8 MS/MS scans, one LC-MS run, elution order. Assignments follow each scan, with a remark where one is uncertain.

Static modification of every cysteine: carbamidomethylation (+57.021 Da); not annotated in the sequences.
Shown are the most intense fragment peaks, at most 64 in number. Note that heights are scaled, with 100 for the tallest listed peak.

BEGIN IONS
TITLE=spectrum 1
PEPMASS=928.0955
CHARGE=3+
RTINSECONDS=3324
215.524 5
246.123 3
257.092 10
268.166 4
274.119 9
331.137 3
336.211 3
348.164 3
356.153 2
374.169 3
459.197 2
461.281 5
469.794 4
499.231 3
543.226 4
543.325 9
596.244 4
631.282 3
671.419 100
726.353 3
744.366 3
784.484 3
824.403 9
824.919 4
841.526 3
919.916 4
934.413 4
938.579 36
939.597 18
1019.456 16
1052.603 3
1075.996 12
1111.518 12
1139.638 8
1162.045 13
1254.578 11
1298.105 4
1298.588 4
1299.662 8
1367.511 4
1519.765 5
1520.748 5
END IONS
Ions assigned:
a_2: 246.123
internal-PGI: 268.166
b_2: 274.119
b_3: 331.137
y_6 2+: 336.211
internal-SNPG: 356.153
internal-SGQT: 374.169
b_4: 459.197
y_4: 461.281
y_9 2+: 469.794
b_5-NH3: 543.226
b_6: 631.282
y_6: 671.419
b_7-H2O: 726.353
b_7: 744.366
y_16 2+: 824.403
y_8: 841.526
y_9: 938.579
y_19 2+: 1019.456
y_10: 1052.603
y_20 2+: 1075.996
y_21 2+: 1111.518
y_11: 1139.638
y_22 2+: 1162.045
y_24 2+: 1254.578
y_25 2+: 1298.105
y_12: 1299.662
y_14: 1519.765
Suggested sequence: WSGQTAICDN[+0.9840]GAGYCSNPGIPIGTRK isolated at M+1
Confidence in the match: probable, 90%
Next best: none in contention
PTMs: deamidation on N10
Calculated monoisotopic mass: 2780.2646 Da
Matched intensity: 78%
Species: Homo sapiens
Order not fixed by the main ion series: C8-N10, G11-A12, G13-Y14, G19-I20, P21-I22, G23-K26

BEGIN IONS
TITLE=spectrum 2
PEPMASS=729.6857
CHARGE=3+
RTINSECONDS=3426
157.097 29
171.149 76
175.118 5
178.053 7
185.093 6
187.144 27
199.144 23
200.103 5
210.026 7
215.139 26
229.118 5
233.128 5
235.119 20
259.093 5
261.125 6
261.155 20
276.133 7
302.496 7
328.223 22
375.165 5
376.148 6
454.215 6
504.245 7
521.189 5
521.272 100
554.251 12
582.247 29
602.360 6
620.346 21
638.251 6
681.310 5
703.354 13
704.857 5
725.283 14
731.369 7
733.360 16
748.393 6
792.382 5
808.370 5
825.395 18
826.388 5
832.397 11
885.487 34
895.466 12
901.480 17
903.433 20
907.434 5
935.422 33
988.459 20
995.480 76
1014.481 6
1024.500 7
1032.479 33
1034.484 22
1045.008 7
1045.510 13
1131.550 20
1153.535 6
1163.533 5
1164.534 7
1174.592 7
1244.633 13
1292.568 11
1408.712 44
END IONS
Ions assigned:
y_2: 261.155
internal-PYN: 375.165
y_4-NH3: 504.245
y_4: 521.272
y_5: 620.346
b_6: 638.251
b_7: 725.283
y_6-NH3: 731.369
y_6: 748.393
y_7: 895.466
b_9: 935.422
y_8: 1024.500
b_10: 1034.484
y_9: 1153.535
b_11: 1163.533
b_12: 1292.568
Suggested sequence: SSN[+0.9840]NPHSPIVEEFQVPYNK
Confidence in the match: possible, 50%
Next best: SSNN[+0.9840]PHSPIVEEFQVPYNK (possible, 45%)
Positional isomers that this scan does not fully resolve.
Species: Homo sapiens

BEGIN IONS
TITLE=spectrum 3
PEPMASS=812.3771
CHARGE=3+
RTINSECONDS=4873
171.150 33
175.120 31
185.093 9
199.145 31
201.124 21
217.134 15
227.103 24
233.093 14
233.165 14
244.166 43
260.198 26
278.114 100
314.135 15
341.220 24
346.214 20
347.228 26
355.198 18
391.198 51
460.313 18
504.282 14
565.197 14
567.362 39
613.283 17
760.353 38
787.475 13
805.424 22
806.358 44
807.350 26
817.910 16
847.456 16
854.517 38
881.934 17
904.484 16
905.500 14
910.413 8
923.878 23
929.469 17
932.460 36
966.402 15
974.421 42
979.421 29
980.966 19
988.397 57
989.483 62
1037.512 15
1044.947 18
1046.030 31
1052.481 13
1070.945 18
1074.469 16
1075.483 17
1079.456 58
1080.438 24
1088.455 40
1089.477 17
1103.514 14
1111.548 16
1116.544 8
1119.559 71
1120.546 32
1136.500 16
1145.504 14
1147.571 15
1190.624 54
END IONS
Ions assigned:
y_2: 260.198
b_3-H2O: 314.135
y_3: 347.228
y_4: 460.313
y_7: 805.424
precursor-H2O 3+: 806.358
y_8: 904.484
y_19 2+: 1052.481
Suggested sequence: ETTFNSLLCPSGGEVSEELSLK, carrying a potassium ion in place of a proton (+37.956 Da) at an undetermined site
Confidence in the match: possible, 40%
Next best: none in contention

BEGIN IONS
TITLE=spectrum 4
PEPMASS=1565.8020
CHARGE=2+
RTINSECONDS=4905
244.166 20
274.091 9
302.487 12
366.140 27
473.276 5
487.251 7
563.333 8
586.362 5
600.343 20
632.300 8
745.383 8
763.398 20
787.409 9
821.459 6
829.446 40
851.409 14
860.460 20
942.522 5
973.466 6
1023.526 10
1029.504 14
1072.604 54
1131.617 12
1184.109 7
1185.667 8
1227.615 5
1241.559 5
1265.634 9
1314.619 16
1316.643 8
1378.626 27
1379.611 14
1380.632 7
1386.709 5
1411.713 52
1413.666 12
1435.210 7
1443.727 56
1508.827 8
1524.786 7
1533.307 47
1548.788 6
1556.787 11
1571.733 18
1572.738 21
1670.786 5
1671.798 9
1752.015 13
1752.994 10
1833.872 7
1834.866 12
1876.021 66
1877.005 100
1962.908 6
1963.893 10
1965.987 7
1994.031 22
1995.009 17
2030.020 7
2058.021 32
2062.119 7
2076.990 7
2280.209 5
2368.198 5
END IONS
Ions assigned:
y_2: 244.166
internal-PLVY: 473.276
y_4: 487.251
internal-PLVYI: 586.362
y_5: 600.343
y_6-H2O: 745.383
y_6: 763.398
b_7-CH4SO: 787.409
b_7: 851.409
b_17 2+: 1029.504
y_9: 1072.604
b_20 2+: 1184.109
b_10: 1241.559
b_21 2+: 1265.634
b_11-CH4SO: 1314.619
b_11: 1378.626
b_24-NH3 2+: 1435.210
b_24 2+: 1443.727
precursor-CH4SO 2+: 1533.307
precursor-NH3 2+: 1556.787
b_13-NH3: 1571.733
b_13-NH3 M+1: 1572.738
y_15: 1752.015
a_17: 2030.020
b_17: 2058.021
Suggested sequence: FRVVSM[+15.9949]DENFHPLNELIPLVYIQDPK isolated at M+1
Confidence in the match: probable, 90%
Next best: none in contention
PTMs: oxidation on M6
Calculated monoisotopic mass: 3128.6005 Da
Matched intensity: 43%
Species: Homo sapiens
Order not fixed by the main ion series: F1-D7, E8-F10, P12-I17, P18-V20, Q23-D24, P25-K26

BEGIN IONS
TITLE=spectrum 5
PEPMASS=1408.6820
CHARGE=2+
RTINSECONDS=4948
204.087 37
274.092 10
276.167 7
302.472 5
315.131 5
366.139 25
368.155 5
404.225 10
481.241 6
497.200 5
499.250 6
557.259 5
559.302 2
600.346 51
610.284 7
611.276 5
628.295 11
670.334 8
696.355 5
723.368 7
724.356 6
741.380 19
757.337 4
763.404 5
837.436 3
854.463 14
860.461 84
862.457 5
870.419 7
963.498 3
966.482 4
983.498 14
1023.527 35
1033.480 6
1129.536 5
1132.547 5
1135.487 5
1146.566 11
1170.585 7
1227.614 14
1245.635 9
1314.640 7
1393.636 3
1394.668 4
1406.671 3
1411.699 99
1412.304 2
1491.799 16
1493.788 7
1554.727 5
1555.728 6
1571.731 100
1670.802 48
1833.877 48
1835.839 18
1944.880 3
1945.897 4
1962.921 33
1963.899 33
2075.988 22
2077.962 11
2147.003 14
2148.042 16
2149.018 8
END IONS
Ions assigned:
y_2: 276.167
internal-EGQ: 315.131
y_3: 404.225
y_5: 600.346
b_6: 670.334
b_7-H2O: 723.368
b_7-NH3: 724.356
b_7: 741.380
y_6: 763.404
b_8-NH3: 837.436
b_8: 854.463
y_7: 860.461
b_9-NH3: 966.482
b_9: 983.498
y_8: 1023.527
b_10-NH3: 1129.536
b_10: 1146.566
y_9: 1170.585
y_10: 1227.614
b_11: 1245.635
y_11: 1314.640
y_12-NH3: 1394.668
y_12: 1411.699
y_13: 1571.731
y_14: 1670.802
y_15: 1833.877
y_16-H2O: 1944.880
y_16-NH3: 1945.897
y_16: 1962.921
y_17: 2075.988
y_18: 2147.003
Suggested sequence: LLQ[+0.9840]EGQALEYVCPSGFYPYPVQTR
Confidence in the match: possible, 60%
Next best: LLQEGQ[+0.9840]ALEYVCPSGFYPYPVQTR (unlikely, 30%)
Positional isomers that this scan does not fully resolve.
Species: Homo sapiens

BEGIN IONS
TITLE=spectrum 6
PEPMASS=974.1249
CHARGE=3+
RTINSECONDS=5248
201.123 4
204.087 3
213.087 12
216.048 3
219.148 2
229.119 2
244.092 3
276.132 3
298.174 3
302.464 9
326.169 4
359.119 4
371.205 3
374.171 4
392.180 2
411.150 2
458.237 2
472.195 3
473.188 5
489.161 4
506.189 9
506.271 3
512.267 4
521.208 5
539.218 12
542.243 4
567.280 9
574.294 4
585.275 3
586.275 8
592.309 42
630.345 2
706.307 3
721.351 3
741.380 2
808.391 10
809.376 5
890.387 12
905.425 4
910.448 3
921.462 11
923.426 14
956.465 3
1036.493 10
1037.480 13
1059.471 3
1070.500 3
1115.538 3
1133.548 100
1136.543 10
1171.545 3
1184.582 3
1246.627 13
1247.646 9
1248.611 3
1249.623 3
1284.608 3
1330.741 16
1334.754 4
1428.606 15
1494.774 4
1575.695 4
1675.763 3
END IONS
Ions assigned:
a_2: 201.123
internal-PD: 213.087
b_2: 229.119
internal-QD: 244.092
internal-IPD: 326.169
internal-QDD: 359.119
b_3-H2O: 374.171
b_3: 392.180
internal-FQDD: 506.189
b_4-H2O: 521.208
b_4: 539.218
internal-PDISE: 542.243
y_10 2+: 567.280
y_5-H2O: 574.294
y_5: 592.309
y_6: 721.351
y_7: 808.391
y_8: 921.462
b_8: 923.426
y_9: 1036.493
b_9: 1070.500
y_10-H2O: 1115.538
y_10: 1133.548
y_11: 1246.627
b_12: 1428.606
b_13: 1575.695
Suggested sequence: EVYM[+15.9949]PSSIFQDDFVIPDISEPGTW[+3.9949]K
Confidence in the match: probable, 85%
Next best: none in contention
PTMs: oxidation on M4 and oxidation to kynurenine on W24
Calculated monoisotopic mass: 2919.3524 Da
Matched intensity: 64%
Order not fixed by the main ion series: E1-V2, P5-I8, Q10-D12, P21-K25

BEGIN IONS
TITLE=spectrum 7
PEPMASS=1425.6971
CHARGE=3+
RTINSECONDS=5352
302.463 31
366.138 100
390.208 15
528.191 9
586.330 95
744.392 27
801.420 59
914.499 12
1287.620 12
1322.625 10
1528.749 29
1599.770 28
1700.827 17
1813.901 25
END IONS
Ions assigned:
y_3: 390.208
y_5: 586.330
y_7: 744.392
y_8: 801.420
y_9: 914.499
y_12: 1287.620
y_14: 1528.749
y_15: 1599.770
y_16: 1700.827
y_17: 1813.901
Suggested sequence: QGQ[+0.9840]IIYNWQGAQSTQDEVAASAILTAQLDEELGGTPVQSR isolated at M+1
Confidence in the match: unlikely, 25%
Next best: Q[+0.9840]GQIIYNWQGAQSTQDEVAASAILTAQLDEELGGTPVQSR isolated at M+1 (unlikely, 5%); QGQ[+0.9840]IIYNWQ[+0.9840]GAQSTQDEVAASAILTAQLDEELGGTPVQSR (unlikely, 5%)

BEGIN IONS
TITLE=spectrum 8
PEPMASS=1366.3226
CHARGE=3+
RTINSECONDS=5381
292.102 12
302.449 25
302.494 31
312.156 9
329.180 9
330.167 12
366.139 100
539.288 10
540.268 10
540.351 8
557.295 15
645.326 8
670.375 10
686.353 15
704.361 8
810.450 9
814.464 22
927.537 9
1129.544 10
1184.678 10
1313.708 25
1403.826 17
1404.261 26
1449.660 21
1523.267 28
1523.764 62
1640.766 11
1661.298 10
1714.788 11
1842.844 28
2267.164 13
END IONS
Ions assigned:
b_3-H2O: 312.156
internal-TIN: 329.180
b_3: 330.167
b_5-H2O: 539.288
b_5-NH3: 540.268
b_5: 557.295
internal-PATLFD: 645.326
b_6: 670.375
y_24 2+: 1449.660
y_28 2+: 1640.766
y_15: 1842.844
Suggested sequence: IDTINLFPATLFDAYM[+15.9949]VAQNPGEWM[+15.9949]LSCQNLNHLK
Confidence in the match: unlikely, 15%
Next best: IDTINLFPATLFDAYM[+15.9949]VAQNP[+15.9949]GEWMLSCQNLNHLK (unlikely, 5%); IDTINLFPATLFDAYM[+15.9949]VAQNPGEW[+15.9949]MLSCQNLNHLK (unlikely, 5%); IDTINLFPATLFDAYM[+15.9949]VAQNPGEWMLSCQNLNH[+15.9949]LK (unlikely, 5%)
Positional isomers that this scan does not fully resolve.

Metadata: Source organism: Homo sapiens. Plasma depleted of six abundant proteins (Hu6 affinity cartridge), short SDS-PAGE migration, single band excised, trypsin digestion, label-free LC-MS/MS on Q Exactive HF. Experimental condition: material: depleted plasma; treatment: adalimumab; clinical group: axial spondyloarthritis, responder. The enzyme used for digestion was trypsin. Tandem mass spectra were obtained on Q Exactive HF.